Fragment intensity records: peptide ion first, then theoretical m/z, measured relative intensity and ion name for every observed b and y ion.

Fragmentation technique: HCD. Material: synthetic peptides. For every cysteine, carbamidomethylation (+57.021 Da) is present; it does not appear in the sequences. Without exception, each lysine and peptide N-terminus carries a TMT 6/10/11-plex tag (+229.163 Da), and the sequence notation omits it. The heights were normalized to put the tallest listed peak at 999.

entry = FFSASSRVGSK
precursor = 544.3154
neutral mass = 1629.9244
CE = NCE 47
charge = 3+
#mz  relative abundance  Annotation
376.2757  999  y(1)
377.2386  539  b(1)
388.2530  60  y(5)++
463.3078  270  y(2)
506.7743  90  b(7)++
520.3292  869  y(3)
524.3070  390  b(2)
554.3196  90  y(9)++
611.3391  529  b(3)
619.3976  450  y(4)
627.8538  60  y(10)++
628.3353  70  b(10)++
682.3762  310  b(4)
769.4082  180  b(5)
856.4402  70  b(6)
1254.7003  50  y(10)

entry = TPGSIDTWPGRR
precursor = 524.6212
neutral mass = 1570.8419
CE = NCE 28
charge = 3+
#mz  relative abundance  Annotation
175.1190  110  y(1)
243.1508  180  y(4)++
331.2201  100  y(2)
336.1904  60  y(5)++
386.7143  999  y(6)++
388.2415  10  y(3)
444.2278  30  y(7)++
485.2943  270  y(4)
572.3242  90  b(4)
621.3218  130  y(11)++
685.4082  40  b(5)
699.3724  90  b(11)++
772.4213  10  y(6)
800.4351  290  b(6)
901.4828  90  b(7)
1087.5643  20  y(9)

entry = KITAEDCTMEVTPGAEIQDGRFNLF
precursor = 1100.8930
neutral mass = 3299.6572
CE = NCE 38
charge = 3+
#mz  relative abundance  Annotation
294.2177  50  b(1)++
350.7597  70  b(2)++
401.2836  140  b(3)++
436.8021  60  b(4)++
501.3234  170  b(5)++
558.8369  879  b(6)++
587.4281  230  b(1)
638.8522  639  b(7)++
689.3760  999  b(8)++
700.5121  100  b(2)
732.3675  40  y(13)++
753.4042  589  y(6)
754.8963  470  b(9)++
801.5599  90  b(3)
819.4176  919  b(10)++
868.4312  100  y(7)
868.9518  80  b(11)++
872.5970  90  b(4)
996.4897  160  y(8)
1001.6395  70  b(5)
1109.5739  150  y(9)
1116.6665  200  b(6)
1238.6165  50  y(10)
1276.6971  70  b(7)
1366.6750  160  y(12)
1463.7278  519  y(13)
1564.7754  70  y(14)
1637.8279  60  b(10)

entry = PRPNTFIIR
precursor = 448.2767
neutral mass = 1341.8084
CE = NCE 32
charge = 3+
#mz  relative abundance  Annotation
175.1190  320  y(1)
288.2030  999  y(2)
325.2052  10  y(5)++
347.7135  20  b(4)++
398.2374  30  b(5)++
401.2871  100  y(3)
471.7716  180  b(6)++
528.3136  240  b(7)++
548.3555  100  y(4)
580.3768  10  b(3)
584.8557  100  b(8)++
649.4032  80  y(5)
763.4461  40  y(6)
860.4988  20  y(7)
942.5359  40  b(6)
1055.6199  30  b(7)

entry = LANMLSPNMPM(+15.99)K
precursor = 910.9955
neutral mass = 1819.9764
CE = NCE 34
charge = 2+
#mz  relative abundance  Annotation
343.2543  555  b(1)
376.2757  481  y(1)
414.2914  407  b(2)
528.3343  629  b(3)
620.3639  518  y(3)
659.3748  740  b(4)
751.4044  74  y(4)
772.4589  814  b(5)
859.4909  999  b(6)
962.5001  296  y(6)
1049.5321  148  y(7)
1070.5865  185  b(8)
1162.6162  74  y(8)
1201.6271  185  b(9)

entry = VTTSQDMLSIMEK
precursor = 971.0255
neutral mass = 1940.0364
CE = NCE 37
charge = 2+
#mz  relative abundance  Annotation
329.2386  460  b(1)
376.2757  999  y(1)
430.2863  230  b(2)
505.3183  220  y(2)
531.3340  140  b(3)
618.3660  130  b(4)
636.3588  360  y(3)
749.4429  150  y(4)
836.4749  280  y(5)
861.4515  579  b(6)
949.5590  150  y(6)
992.4920  230  b(7)
1080.5995  170  y(7)
1105.5760  170  b(8)
1192.6082  150  b(9)
1195.6263  320  y(8)
1305.6921  60  b(10)
1323.6849  30  y(9)
1410.7170  70  y(10)
1436.7327  40  b(11)
1511.7646  50  y(11)
1565.7753  40  b(12)
1612.8124  70  y(12)

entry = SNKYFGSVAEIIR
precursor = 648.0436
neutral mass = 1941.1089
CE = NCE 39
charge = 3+
#mz  relative abundance  Annotation
175.1190  999  y(1)
288.2030  100  y(2)
317.2022  130  b(1)
394.7552  220  b(3)++
401.2871  360  y(3)
431.2452  80  b(2)
476.2868  290  b(4)++
530.3297  60  y(4)
549.8210  220  b(5)++
578.3318  180  b(6)++
601.3668  120  y(5)
621.8478  539  b(7)++
671.3820  460  b(8)++
700.4352  70  y(6)
706.9006  569  b(9)++
756.4428  70  y(11)++
771.4219  929  b(10)++
787.4672  70  y(7)
788.5031  40  b(3)
813.4643  90  y(12)++
827.9639  130  b(11)++
844.4887  250  y(8)
884.5059  120  b(12)++
991.5571  170  y(9)
1154.6205  90  y(10)
1541.8364  10  b(10)

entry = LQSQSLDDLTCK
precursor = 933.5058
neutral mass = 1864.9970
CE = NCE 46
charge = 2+
#mz  relative abundance  Annotation
343.2543  999  b(1)
376.2757  290  y(1)
471.3128  639  b(2)
536.3064  270  y(2)
558.3448  260  b(3)
637.3541  150  y(3)
686.4034  200  b(4)
750.4381  100  y(4)
773.4355  120  b(5)
865.4651  40  y(5)
886.5195  20  b(6)
980.4920  20  y(6)
1001.5465  60  b(7)
1116.5735  100  b(8)

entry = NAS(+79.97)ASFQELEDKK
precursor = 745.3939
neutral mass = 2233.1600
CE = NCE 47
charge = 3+
#mz  relative abundance  Annotation
344.2131  999  b(1)
367.2704  400  y(2)++
376.2757  599  y(1)
415.2502  330  b(2)
424.7839  60  y(3)++
489.3052  30  y(4)++
545.8472  50  y(5)++
610.3685  20  y(6)++
733.5336  160  y(2)
848.5605  70  y(3)
977.6031  40  y(4)
1090.6873  40  y(5)

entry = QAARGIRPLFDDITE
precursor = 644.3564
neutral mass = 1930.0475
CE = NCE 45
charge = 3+
#mz  relative abundance  Annotation
120.0811  999  F immonium
148.0604  986  y(1)
249.1081  657  y(2)
328.7057  233  b(4)++
357.2164  82  b(5)++
358.2288  507  b(1)
413.7585  137  b(6)++
429.2659  383  b(2)
491.8090  151  b(7)++
500.3030  643  b(3)
540.3354  55  b(8)++
596.8774  41  b(9)++
656.4041  110  b(4)
670.4116  123  b(10)++
727.9251  356  b(11)++
785.4386  370  b(12)++
826.5096  55  b(6)